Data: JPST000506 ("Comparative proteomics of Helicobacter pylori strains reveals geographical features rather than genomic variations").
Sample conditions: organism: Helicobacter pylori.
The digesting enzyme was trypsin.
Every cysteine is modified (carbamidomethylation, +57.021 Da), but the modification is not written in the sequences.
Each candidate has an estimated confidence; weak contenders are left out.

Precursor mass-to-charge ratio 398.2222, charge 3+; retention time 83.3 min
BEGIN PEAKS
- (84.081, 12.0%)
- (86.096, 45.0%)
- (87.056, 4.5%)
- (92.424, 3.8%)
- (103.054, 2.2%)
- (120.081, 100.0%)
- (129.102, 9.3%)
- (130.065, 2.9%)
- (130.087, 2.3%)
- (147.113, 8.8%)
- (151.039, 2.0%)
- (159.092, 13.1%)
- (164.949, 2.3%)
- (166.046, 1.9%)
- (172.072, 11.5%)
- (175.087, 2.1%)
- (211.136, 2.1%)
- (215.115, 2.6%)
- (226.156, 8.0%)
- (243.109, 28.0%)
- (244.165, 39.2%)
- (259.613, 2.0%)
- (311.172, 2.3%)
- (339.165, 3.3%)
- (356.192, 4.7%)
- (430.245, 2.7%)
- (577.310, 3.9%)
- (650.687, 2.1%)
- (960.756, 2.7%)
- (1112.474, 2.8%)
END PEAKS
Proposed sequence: NGAILFFWPK (0.99)
PTMs: none | Precursor mass error: +0.6 ppm | Bonds covered: 7 of 9 | Species: Helicobacter pylori | Stretches of unproven order: N1-G2, L5-F6
Ion assignments: {"147.113": "y1", "244.165": "y2", "430.245": "y3", "577.310": "y4", "172.072": "b2", "243.109": "b3", "356.192": "b4", "129.102": "y1-18", "130.087": "y1-17", "226.156": "y2-18", "339.165": "b4-17", "87.056": "a1", "215.115": "a3", "84.081": "imm K-17", "86.096": "imm L/I", "120.081": "imm F", "159.092": "imm W"}